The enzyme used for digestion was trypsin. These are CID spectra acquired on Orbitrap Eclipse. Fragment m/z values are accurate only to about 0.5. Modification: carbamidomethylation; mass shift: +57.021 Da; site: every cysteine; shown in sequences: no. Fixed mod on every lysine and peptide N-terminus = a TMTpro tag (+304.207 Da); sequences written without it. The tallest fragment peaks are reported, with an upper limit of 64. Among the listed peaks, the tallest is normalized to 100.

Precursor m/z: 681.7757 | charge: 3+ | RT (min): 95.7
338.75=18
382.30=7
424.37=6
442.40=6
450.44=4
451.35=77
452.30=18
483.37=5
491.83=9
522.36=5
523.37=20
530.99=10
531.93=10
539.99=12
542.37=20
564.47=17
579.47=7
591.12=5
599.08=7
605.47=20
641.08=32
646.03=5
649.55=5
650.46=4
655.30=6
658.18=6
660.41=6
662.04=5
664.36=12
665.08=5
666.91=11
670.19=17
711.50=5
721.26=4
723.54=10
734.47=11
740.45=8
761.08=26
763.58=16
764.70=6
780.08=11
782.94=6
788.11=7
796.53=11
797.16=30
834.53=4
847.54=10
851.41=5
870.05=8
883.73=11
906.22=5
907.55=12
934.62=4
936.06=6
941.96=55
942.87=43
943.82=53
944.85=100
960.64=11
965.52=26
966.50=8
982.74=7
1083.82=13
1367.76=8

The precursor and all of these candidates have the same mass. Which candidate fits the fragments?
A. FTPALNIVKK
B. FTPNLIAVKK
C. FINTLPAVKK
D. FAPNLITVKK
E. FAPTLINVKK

The answer is D.

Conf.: confident, 99%
Ion assignments: 451.35 -> y1, 761.08 -> y8++, 523.37 -> b2, 542.37 -> y4++, 1083.82 -> y4, 796.53 -> y9++, 734.47 -> b4, 883.73 -> y2, 960.64 -> b6, 847.54 -> b5, 491.83 -> y3++, 599.08 -> y5++, 982.74 -> y3, 442.40 -> y2++, 522.36 -> b7-H2O++